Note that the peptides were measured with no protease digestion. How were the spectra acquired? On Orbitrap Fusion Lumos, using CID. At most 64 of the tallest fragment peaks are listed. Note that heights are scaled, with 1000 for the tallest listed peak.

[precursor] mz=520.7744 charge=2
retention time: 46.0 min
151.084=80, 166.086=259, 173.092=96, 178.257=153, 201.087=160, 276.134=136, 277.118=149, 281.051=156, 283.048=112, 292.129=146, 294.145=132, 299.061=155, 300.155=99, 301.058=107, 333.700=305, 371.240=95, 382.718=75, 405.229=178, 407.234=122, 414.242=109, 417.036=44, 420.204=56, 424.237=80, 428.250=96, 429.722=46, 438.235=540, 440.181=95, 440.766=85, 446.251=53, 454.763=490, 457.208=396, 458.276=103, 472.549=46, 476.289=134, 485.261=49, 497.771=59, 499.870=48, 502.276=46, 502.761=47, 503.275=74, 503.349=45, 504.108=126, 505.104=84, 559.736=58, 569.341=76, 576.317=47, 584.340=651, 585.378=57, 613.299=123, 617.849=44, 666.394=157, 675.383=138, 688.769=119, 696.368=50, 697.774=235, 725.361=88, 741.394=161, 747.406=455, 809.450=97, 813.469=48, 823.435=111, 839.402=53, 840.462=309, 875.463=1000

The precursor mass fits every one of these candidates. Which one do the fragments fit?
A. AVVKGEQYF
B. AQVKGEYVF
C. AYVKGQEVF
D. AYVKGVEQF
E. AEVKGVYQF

Selected: E, AEVKGVYQF. b and y ions matched in the spectrum: 6 for A, 4 for B, 4 for C, 6 for D and 14 for E.

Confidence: 99%
Annotated peaks: 166.086: y1; 173.092: a2; 201.087: b2; 276.134: y2-H2O; 277.118: y2-NH3; 292.129: internal-YQ; 294.145: y2; 300.155: b3; 428.250: b4; 429.722: b8-NH3++; 438.235: b8++; 440.181: y3-NH3; 457.208: y3; 485.261: y8++; 584.340: b6; 613.299: y5; 741.394: y6; 747.406: b7; 823.435: y7-NH3; 840.462: y7; 875.463: b8